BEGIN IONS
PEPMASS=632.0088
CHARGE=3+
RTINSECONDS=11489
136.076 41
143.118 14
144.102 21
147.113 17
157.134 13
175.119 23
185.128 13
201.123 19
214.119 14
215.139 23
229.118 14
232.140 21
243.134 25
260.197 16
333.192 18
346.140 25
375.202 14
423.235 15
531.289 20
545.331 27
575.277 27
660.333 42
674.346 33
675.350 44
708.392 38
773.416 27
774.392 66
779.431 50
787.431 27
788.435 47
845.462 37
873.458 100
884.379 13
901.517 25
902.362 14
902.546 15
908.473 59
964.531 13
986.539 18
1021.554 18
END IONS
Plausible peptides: no confident match
Observed mass: 1893.005 Da

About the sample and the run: The peptides result from digestion with trypsin. Precursors were fragmented using HCD; instrument: Q Exactive.